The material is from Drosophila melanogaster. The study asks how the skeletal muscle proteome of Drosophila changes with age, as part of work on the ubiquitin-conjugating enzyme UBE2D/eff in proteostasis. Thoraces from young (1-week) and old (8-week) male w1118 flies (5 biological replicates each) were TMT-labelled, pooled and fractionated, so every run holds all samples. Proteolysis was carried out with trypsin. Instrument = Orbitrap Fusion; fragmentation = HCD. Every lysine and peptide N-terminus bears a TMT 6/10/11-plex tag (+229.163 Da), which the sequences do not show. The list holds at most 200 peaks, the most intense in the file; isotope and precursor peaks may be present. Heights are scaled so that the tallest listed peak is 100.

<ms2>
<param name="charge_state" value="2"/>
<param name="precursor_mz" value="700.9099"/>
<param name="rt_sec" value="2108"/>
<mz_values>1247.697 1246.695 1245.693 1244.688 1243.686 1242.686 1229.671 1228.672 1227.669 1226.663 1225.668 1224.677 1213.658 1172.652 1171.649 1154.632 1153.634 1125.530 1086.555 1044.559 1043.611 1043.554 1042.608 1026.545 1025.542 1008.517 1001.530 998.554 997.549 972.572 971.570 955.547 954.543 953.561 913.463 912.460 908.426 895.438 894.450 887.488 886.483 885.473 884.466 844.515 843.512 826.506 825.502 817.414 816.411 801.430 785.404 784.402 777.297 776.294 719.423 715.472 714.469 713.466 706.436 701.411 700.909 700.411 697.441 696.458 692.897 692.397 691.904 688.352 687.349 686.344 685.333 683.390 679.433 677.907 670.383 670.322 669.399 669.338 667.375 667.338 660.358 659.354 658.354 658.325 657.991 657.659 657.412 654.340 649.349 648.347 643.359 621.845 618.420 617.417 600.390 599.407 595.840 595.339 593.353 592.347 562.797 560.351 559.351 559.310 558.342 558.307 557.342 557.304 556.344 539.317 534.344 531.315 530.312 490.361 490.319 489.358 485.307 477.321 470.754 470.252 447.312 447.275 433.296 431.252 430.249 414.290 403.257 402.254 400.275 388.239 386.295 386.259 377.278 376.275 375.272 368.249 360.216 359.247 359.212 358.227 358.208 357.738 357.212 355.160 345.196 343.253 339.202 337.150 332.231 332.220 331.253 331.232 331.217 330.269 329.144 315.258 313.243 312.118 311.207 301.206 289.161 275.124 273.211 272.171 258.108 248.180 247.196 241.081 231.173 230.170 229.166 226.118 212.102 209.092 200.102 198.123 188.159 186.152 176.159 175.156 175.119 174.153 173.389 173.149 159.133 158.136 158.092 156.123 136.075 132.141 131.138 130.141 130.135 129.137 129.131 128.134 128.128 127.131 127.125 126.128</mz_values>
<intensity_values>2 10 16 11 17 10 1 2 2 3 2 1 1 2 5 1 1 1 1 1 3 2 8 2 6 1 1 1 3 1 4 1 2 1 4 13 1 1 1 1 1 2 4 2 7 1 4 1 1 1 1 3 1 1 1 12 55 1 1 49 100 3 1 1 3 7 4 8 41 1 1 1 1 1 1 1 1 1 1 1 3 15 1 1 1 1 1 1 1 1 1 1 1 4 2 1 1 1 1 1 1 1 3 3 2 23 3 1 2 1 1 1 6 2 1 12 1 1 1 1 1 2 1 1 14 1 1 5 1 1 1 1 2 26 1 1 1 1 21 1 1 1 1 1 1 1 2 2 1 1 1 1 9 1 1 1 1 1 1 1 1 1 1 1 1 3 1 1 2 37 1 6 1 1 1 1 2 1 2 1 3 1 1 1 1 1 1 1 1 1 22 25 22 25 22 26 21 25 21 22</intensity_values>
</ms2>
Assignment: EAQEPQIK
Probability correct: 0.99
Formula: C56[13C]8H107N13[15N]2O19 | Share of listed intensity explained: 82% | Bonds covered: 7 of 7 | Protein: Succinate dehydrogenase [ubiquinone] iron-sulfur subunit, mitochondrial (SdhB, P21914) | Protein's organism: Drosophila melanogaster | Residues whose order the peaks leave open: none
Fragment assignments:
tag reporter 126.128
tag reporter 127.125
tag reporter 127.131
tag reporter 128.128
tag reporter 128.134
tag reporter 129.131
tag reporter 129.137
tag reporter 130.135
tag reporter 130.141
tag reporter 131.138
tag reporter iso1 132.141
int(PQ-CO) 198.123
int(AQ) 200.102
int(PQ) 226.118
cleaved tag 230.170
cleaved tag iso1 231.173
int(QE) 258.108
int(AQE) 329.144
a1+ 331.217
a1+ iso1 332.220
int(QEP-H2O) 337.150
int(PQI) 339.202
int(QEP) 355.160
y4++ 357.738
b1+ 359.212
y1-NH3+ 359.247
b1+ iso1 360.216
y1+ 376.275
y1+ iso1 377.278
a2+ 402.254
a2+ iso1 403.257
b2+ 430.249
b2+ iso1 431.252
y2+ 489.358
y2+ iso1 490.361
a3+ 530.312
a3+ iso1 531.315
b3+ 558.307
b3+ iso1 559.310
y3-H2O+ 599.407
y3-NH3+ 600.390
y3+ 617.417
y3+ iso1 618.420
a4+ 659.354
a4+ iso1 660.358
b4-H2O+ 669.338
b4-NH3+ 670.322
b4+ 687.349
b4+ iso1 688.352
parent-H2O++ 691.904
parent-NH3++ 692.397
parent-NH3++ iso1 692.897
y4-H2O+ 696.458
y4-NH3+ 697.441
parent++ 700.909
parent++ iso1 701.411
y4+ 714.469
y4+ iso1 715.472
b5+ 784.402
b5+ iso1 785.404
y5-H2O+ 825.502
y5-H2O+ iso1 826.506
y5+ 843.512
y5+ iso1 844.515
a6+ 884.466
a6+ iso1 885.473
a6+ iso2 886.483
a6+ iso3 887.488
b6-H2O+ 894.450
b6-NH3+ 895.438
b6+ 912.460
b6+ iso1 913.463
y6-H2O+ 953.561
y6-NH3+ 954.543
y6-NH3+ iso1 955.547
y6+ 971.570
y6+ iso1 972.572
a7+ 997.549
a7+ iso1 998.554
b7-NH3+ 1008.517
b7+ 1025.542
b7+ iso1 1026.545
y7+ 1042.608
y7+ iso1 1043.611